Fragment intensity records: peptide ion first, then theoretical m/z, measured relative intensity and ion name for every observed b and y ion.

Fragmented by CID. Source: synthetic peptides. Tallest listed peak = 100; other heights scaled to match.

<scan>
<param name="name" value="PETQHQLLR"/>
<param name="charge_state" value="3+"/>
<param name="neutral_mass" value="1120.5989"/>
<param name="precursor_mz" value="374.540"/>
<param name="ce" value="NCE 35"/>
<mz>175.119 201.147 227.103 265.176 288.203 297.138 328.150 333.706 361.167 397.735 401.287 417.709 448.259 456.209 474.251 512.780 529.346 593.268 666.405 721.326</mz>
<rel>22 5 32 8 32 50 8 48 82 3 88 15 100 25 5 68 80 25 18 3</rel>
<annotation>"y1" "y3^2" "b2" "y4^2" "y2" "b5^2" "b3" "y5^2" "b6^2" "y6^2" "y3" "b7^2" "y7^2" "b4" "b8^2" "y8^2" "y4" "b5" "y5" "b6"</annotation>
</scan>

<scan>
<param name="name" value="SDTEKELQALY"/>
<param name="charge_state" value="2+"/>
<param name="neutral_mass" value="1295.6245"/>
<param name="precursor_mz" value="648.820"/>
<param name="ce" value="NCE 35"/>
<mz>295.165 366.202 433.157 466.222 494.261 501.741 547.790 558.283 561.251 607.345 690.294 736.388 803.378 864.483 931.437 1002.474 1115.558</mz>
<rel>7 5 2 1 10 37 4 100 5 1 1 1 10 1 16 24 12</rel>
<annotation>"y2" "y3" "b4" "b8^2" "y4" "b9^2" "y9^2" "b10^2" "b5" "y5" "b6" "y6" "b7" "y7" "b8" "b9" "b10"</annotation>
</scan>

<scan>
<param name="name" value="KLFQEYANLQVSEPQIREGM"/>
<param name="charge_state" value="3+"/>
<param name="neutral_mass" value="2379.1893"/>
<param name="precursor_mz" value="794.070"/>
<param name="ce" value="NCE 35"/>
<mz>336.122 389.255 405.213 415.713 480.234 492.223 517.313 523.750 554.295 573.285 605.308 618.325 637.314 646.356 667.859 693.856 711.375 733.366 750.877 775.896 786.396 809.419 824.422 830.419 867.928 880.456 888.452 932.449 944.994 959.461 994.499 996.478 1023.044 1046.494 1087.566 1107.583 1116.076 1126.554 1145.562 1235.642 1273.620 1334.710 1421.742 1550.785</mz>
<rel>3 2 1 31 1 33 2 6 9 7 15 19 6 4 49 14 34 5 7 100 5 3 2 97 2 8 11 4 47 13 9 3 32 29 22 10 29 4 9 5 2 7 5 7</rel>
<annotation>"y3" "b3" "b6^2" "y7^2" "y8^2" "y4" "b4" "y9^2" "b9^2" "y10^2" "y5" "b10^2" "y11^2" "b5" "b11^2" "y12^2" "b12^2" "y6" "y13^2" "b13^2" "y14^2" "b6" "b14^2" "y7" "y15^2" "b7" "b15^2" "y16^2" "b16^2" "y8" "b8" "y17^2" "b17^2" "y9" "b18^2" "b9" "b19^2" "y19^2" "y10" "b10" "y11" "b11" "b12" "b13"</annotation>
</scan>

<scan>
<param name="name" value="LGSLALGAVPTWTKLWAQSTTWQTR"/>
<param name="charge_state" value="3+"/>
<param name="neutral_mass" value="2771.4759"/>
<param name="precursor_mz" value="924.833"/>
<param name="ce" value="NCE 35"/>
<mz>396.704 404.225 442.266 539.767 555.350 590.305 612.372 683.409 689.349 691.352 698.403 753.397 754.945 782.477 792.400 803.920 847.985 879.432 883.504 896.960 947.533 980.578 991.049 996.010 1007.490 1041.573 1045.545 1078.528 1081.063 1092.097 1109.574 1166.657 1185.136 1201.634 1249.166 1258.176 1264.607 1299.689 1301.693 1377.691 1508.884</mz>
<rel>2 2 4 1 5 4 2 4 1 3 1 3 4 9 8 3 5 9 6 11 4 2 1 77 10 2 30 10 25 5 100 39 3 16 2 2 8 2 1 2 2</rel>
<annotation>"y6^2" "y3" "b5" "y9^2" "b6" "y4" "b7" "b8" "y11^2" "y5" "b14^2" "y12^2" "b15^2" "b9" "y6" "y13^2" "b16^2" "y7" "b17^2" "y14^2" "b18^2" "b11" "b19^2" "y16^2" "y8" "b20^2" "y17^2" "y9" "y18^2" "b21^2" "y19^2" "b12" "b22^2" "y21^2" "b23^2" "y22^2" "y10" "b24^2" "y23^2" "y11" "b15"</annotation>
</scan>

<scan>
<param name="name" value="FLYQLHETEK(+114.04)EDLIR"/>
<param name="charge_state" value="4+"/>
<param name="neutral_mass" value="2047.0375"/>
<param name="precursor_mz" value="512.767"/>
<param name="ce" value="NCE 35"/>
<mz>261.160 288.203 401.287 444.251 468.570 499.595 516.314 542.281 549.927 559.296 581.282 596.636 634.330 645.357 692.347 748.889</mz>
<rel>5 1 3 2 1 2 1 1 1 6 1 100 11 4 1 4</rel>
<annotation>"b2" "y2" "y3" "y6^2" "b10^3" "y11^3" "y4" "y12^3" "b12^3" "y8^2" "b9^2" "y13^3" "y14^3" "y5" "y10^2" "y11^2"</annotation>
</scan>

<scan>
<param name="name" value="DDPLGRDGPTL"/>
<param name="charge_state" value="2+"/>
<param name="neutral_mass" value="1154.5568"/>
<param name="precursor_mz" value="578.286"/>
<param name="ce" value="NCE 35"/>
<mz>328.114 330.202 387.224 413.688 441.198 462.215 463.259 498.219 502.251 512.738 520.772 654.321 658.352 715.373 769.348 826.369 828.457 925.510</mz>
<rel>3 4 2 2 5 1 100 2 6 17 2 8 2 17 4 8 3 4</rel>
<annotation>"b3" "y3" "y4" "b8^2" "b4" "b9^2" "y9^2" "b5" "y5" "b10^2" "y10^2" "b6" "y6" "y7" "b7" "b8" "y8" "y9"</annotation>
</scan>

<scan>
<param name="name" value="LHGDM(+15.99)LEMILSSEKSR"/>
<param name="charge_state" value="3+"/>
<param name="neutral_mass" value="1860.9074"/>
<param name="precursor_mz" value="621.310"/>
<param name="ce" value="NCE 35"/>
<mz>251.150 262.151 342.163 390.246 403.722 423.199 460.264 472.204 519.289 525.784 528.746 570.234 585.288 590.306 606.321 646.848 693.353 720.365 736.842 777.879 800.889 806.437 844.405 874.919 919.521 943.401 1056.485</mz>
<rel>14 1 1 3 3 2 2 5 3 3 3 2 7 3 8 1 13 6 1 3 3 100 2 4 2 4 3</rel>
<annotation>"b2" "y2" "b6^2" "y3" "y7^2" "b4" "y8^2" "b8^2" "y4" "y9^2" "b9^2" "b5" "b10^2" "y10^2" "y5" "y11^2" "y6" "y12^2" "b13^2" "y13^2" "b14^2" "y7" "b15^2" "y15^2" "y8" "b8" "b9"</annotation>
</scan>

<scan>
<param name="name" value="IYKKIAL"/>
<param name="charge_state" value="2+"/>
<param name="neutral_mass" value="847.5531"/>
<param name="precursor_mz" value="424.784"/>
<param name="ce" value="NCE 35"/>
<mz>132.102 203.139 277.155 286.710 316.223 323.718 359.237 368.242 405.250 444.318 533.345 572.413 646.429 717.466 735.476</mz>
<rel>3 6 19 3 3 2 19 52 4 14 3 100 8 14 30</rel>
<annotation>"y1" "y2" "b2" "y5^2" "y3" "b5^2" "b6^2" "y6^2" "b3" "y4" "b4" "y5" "b5" "b6" "y6"</annotation>
</scan>

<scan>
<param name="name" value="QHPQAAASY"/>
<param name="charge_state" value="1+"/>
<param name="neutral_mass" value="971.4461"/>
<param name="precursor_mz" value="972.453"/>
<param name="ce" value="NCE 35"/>
<mz>411.187 482.225 491.236 562.273 633.310 704.347 707.336 791.379</mz>
<rel>1 2 2 3 8 16 100 10</rel>
<annotation>"y4" "y5" "b4" "b5" "b6" "b7" "y7" "b8"</annotation>
</scan>

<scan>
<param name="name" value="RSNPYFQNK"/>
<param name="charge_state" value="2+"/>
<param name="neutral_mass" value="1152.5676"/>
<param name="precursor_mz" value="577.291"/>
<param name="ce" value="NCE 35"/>
<mz>244.140 261.156 309.653 358.183 383.188 389.214 455.236 504.238 536.283 618.299 699.346 765.368 796.399 893.426 910.442 997.474 1007.469</mz>
<rel>20 29 8 41 5 9 6 6 28 84 2 100 22 97 6 6 36</rel>
<annotation>"b2" "y2" "b5^2" "b3" "b6^2" "y3" "b4" "b8^2" "y4" "b5" "y5" "b6" "y6" "b7" "y7" "y8" "b8"</annotation>
</scan>